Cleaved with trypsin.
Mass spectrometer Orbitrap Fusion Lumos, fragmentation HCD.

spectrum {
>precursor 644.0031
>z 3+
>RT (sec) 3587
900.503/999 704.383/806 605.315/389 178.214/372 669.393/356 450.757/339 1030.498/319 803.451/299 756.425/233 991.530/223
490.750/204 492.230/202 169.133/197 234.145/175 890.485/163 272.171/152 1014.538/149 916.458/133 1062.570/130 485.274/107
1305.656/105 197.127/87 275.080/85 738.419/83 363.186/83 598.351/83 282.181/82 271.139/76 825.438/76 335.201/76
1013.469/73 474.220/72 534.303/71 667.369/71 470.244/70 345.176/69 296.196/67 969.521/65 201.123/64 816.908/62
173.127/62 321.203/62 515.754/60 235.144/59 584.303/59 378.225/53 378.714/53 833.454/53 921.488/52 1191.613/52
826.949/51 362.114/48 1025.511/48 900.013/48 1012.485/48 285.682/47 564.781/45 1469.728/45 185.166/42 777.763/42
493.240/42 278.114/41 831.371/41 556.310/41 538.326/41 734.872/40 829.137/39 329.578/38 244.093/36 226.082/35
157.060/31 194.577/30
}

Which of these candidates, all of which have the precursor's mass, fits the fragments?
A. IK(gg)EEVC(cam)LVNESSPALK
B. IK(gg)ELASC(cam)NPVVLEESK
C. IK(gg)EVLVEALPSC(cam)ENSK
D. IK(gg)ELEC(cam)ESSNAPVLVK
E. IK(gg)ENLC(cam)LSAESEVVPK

Choose B, IK(gg)ELASC(cam)NPVVLEESK.

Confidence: almost certain
Explained peaks: {"int. PV-CO": 169.133, "int. PV": 197.127, "y2": 234.145, "int. C(cam)N": 275.080, "int. PVV": 296.196, "b5++": 335.201, "y3-H2O": 345.176, "int. SC(cam)N": 362.114, "y3": 363.186, "b6++": 378.714, "y8++": 450.757, "y4-H2O": 474.220, "b3": 485.274, "y4": 492.230, "b8++": 515.754, "int. PVVLE": 538.326, "int. K(gg)ELA": 556.310, "b4": 598.351, "y5": 605.315, "int. PVVLEE": 667.369, "b5": 669.393, "y6": 704.383, "b6-H2O": 738.419, "b6": 756.425, "y7": 803.451, "y8": 900.503, "b7": 916.458, "b8-H2O": 1012.485, "b8-NH3": 1013.469, "y9": 1014.538, "b8": 1030.498}